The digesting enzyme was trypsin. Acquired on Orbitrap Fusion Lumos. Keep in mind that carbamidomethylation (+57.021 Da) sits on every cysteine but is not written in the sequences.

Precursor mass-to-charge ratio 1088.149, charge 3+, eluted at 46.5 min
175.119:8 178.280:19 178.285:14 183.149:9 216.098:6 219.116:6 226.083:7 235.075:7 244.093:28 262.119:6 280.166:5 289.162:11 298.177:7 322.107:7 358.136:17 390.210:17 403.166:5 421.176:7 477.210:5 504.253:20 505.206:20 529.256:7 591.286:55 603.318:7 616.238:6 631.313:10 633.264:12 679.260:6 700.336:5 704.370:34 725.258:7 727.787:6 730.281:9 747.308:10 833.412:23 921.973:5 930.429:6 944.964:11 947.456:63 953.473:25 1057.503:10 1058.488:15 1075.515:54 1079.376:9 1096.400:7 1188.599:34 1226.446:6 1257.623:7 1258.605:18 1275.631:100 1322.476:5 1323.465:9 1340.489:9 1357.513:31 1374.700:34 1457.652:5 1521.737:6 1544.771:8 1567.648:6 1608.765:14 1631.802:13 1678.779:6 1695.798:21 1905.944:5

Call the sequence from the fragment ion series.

The precursor ion at m/z 1088.149 carries charge 3+, so its neutral mass is 3261.425 Da.

The y ladder begins at 19.018 (water plus a proton) and is read from the C-terminus:
y1 175.119: +156.101 = R
y2 289.162: +114.043 = N
y3 390.210: +101.048 = T
y4 504.253: +114.043 = N
y5 591.286: +87.033 = S
y6 704.370: +113.084 = L/I
y7 833.412: +129.042 = E
y8 947.456: +114.044 = N
y9 1075.515: +128.059 = Q
y10 1188.599: +113.084 = L/I
y11 1275.631: +87.032 = S
y12 1374.700: +99.069 = V
y13 1521.737: +147.037 = M(+15.99)
y14 1608.765: +87.028 = S
y15 1695.798: +87.033 = S
y17 1905.944: +210.146 = a gap that could be L/I + P
MH+ - last y ion: 1356.49 = residues not identified by this step

b-ion ladder, read starting at the N-terminus, from a single proton (1.007):
b2 244.093: +243.086 = a gap that could be D + Q, or E + N, or G + W
b3 358.136: +114.043 = N
b4 505.206: +147.070 = F
b5 633.264: +128.058 = Q
b6 747.308: +114.044 = N
b(n) 1096.400: +349.092 = residues not identified by this step
b(n) 1357.513: +261.113 = a gap that could be F + N
b(n) 1567.648: +210.135 = a gap that could be L/I + P

These steps get as far as {243.086}NFQN{349.092}{261.113}{210.135}SSM[Oxidation]VSLQNELSNTNR, leaving the gaps open. L is written for L/I.

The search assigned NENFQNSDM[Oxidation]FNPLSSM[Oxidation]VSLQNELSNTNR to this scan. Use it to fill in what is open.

Gap 243.086 -> NE (243.086)
Gap 349.092 -> SDM[Oxidation] (349.094)
Gap 261.113 -> FN (261.111)
Gap 210.135 -> PL (210.137)
Total: 3261.430 Da calculated, 3261.425 Da from the precursor.

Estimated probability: 0.99
Matched peaks: 175.119 [y1] | 216.098 [a2] | 226.083 [b2-H2O] | 235.075 [int SM[Oxidation]] | 244.093 [b2] | 262.119 [int NF] | 280.166 [int PLS-H2O] | 289.162 [y2] | 298.177 [int PLS] | 322.107 [int SSM[Oxidation]] | 358.136 [b3] | 390.210 [y3] | 421.176 [int SSM[Oxidation]V] | 477.210 [a4] | 504.253 [y4] | 505.206 [b4] | 529.256 [y9-H2O^2] | 591.286 [y5] | 616.238 [b5-NH3] | 631.313 [int PLSSM[Oxidation]V] | 633.264 [b5] | 704.370 [y6] | 730.281 [b6-NH3] | 747.308 [b6] | 833.412 [y7] | 930.429 [y8-NH3] | 944.964 [y17-NH3^2] | 947.456 [y8] | 953.473 [y17^2] | 1057.503 [y9-H2O] | 1058.488 [y9-NH3] | 1075.515 [y9] | 1079.376 [b9-NH3] | 1096.400 [b9] | 1188.599 [y10] | 1226.446 [b10-NH3] | 1257.623 [y11-H2O] | 1258.605 [y11-NH3] | 1275.631 [y11] | 1340.489 [b11-NH3] | 1357.513 [b11] | 1374.700 [y12] | 1521.737 [y13] | 1544.771 [y14-CH4SO] | 1567.648 [b13] | 1608.765 [y14] | 1631.802 [y15-CH4SO] | 1678.779 [y15-NH3] | 1695.798 [y15] | 1905.944 [y17]